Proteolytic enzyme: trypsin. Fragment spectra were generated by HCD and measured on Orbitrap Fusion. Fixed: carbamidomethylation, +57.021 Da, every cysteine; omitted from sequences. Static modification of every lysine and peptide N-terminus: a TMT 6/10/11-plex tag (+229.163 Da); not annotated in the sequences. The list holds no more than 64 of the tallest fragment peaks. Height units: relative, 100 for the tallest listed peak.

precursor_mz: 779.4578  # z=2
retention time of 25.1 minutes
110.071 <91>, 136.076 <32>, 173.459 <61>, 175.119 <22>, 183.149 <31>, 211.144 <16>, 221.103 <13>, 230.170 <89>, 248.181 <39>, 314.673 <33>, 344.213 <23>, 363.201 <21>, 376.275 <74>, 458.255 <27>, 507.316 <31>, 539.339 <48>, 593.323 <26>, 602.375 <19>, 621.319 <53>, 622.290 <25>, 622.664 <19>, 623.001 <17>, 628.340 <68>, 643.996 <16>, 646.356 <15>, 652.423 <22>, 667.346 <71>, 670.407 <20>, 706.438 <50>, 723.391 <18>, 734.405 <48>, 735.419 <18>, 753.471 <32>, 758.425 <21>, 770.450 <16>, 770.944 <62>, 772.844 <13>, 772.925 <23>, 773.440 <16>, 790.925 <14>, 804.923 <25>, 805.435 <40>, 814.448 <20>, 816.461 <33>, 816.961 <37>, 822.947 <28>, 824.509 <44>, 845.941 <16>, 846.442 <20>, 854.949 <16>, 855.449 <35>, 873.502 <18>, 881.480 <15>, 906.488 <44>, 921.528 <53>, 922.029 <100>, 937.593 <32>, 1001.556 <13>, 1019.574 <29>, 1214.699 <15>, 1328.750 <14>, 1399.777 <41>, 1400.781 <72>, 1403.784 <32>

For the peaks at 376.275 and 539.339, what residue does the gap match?
The residue mass of tyrosine (Y) is 163.063, which matches the gap of 163.064.

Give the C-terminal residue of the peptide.
Lysine, symbol K.

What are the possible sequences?
NNYIATIYK
Certainty: 99%

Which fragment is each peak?
136.076 imm. Y; 230.170 intact tag; 344.213 b1+; 376.275 y1+; 458.255 b2+; 539.339 y2+; 593.323 a3+; 621.319 b3+; 652.423 y3+; 734.405 b4+; 753.471 y4+; 770.450 prec-H2O++; 770.944 prec-NH3++; 805.435 b5+; 824.509 y5+; 906.488 b6+; 937.593 y6+; 1001.556 b7-H2O+; 1019.574 b7+; 1214.699 y8+

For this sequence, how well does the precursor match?
Calc. m/z 779.4557, error +2.7 ppm.

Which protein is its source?
Phospholipid phosphatase 1 (PLPP1, O14494), residues 92 to 100.

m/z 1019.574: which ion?
mz=1019.574; ion=b7+; description=the first 7 residues (NNYIATI), charge 1+